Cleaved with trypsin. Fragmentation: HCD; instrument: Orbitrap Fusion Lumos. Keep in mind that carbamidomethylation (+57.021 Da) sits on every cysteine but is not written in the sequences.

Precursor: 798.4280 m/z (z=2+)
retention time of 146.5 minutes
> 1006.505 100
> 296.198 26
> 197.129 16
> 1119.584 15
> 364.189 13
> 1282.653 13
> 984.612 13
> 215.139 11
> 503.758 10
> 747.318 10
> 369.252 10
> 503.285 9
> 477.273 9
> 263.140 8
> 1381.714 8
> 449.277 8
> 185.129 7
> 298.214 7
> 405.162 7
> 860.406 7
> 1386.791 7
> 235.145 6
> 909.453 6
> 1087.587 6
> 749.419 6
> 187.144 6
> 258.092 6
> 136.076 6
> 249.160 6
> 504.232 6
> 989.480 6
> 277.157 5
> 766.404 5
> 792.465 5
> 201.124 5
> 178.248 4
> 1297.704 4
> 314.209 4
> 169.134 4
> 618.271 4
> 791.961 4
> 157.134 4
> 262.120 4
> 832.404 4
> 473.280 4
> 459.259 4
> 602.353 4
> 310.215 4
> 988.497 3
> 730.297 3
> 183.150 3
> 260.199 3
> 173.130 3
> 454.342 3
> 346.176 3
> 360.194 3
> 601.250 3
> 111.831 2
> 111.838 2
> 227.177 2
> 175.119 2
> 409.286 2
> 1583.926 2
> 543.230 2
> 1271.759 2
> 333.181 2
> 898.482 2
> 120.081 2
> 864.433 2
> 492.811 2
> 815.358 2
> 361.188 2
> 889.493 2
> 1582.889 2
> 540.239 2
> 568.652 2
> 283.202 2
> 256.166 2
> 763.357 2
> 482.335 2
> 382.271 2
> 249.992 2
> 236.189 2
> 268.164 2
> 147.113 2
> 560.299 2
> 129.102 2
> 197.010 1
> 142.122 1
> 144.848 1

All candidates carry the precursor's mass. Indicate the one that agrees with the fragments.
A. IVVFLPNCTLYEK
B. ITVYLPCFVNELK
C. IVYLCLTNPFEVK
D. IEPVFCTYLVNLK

B
The b and y ions that match come to 1 for A, 15 for B, 1 for C and 2 for D.

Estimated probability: 0.99
Ions assigned: 147.113 = y1 | 260.199 = y2 | 503.285 = y4 | 602.353 = y5 | 749.419 = y6 | 909.453 = y7 | 1006.505 = y8 | 503.758 = y8(2+) | 1119.584 = y9 | 560.299 = y9(2+) | 1282.653 = y10 | 1381.714 = y11 | 215.139 = b2 | 314.209 = b3 | 477.273 = b4 | 129.102 = y1-H2O | 988.497 = y8-H2O | 989.480 = y8-NH3 | 197.129 = b2-H2O | 296.198 = b3-H2O | 459.259 = b4-H2O | 187.144 = a2 | 449.277 = a4 | 173.130 = int(TV-CO) | 201.124 = int(TV) | 235.145 = int(VY-CO) | 249.160 = int(YL-CO) | 258.092 = int(PC) | 263.140 = int(VY) | 277.157 = int(YL) | 346.176 = int(TVY-H2O) | 361.188 = int(FVN) | 364.189 = int(TVY) | 405.162 = int(PCF) | 473.280 = int(VYLP) | 504.232 = int(PCFV) | 618.271 = int(PCFVN) | 747.318 = int(PCFVNE) | 120.081 = Imm-F | 136.076 = Imm-Y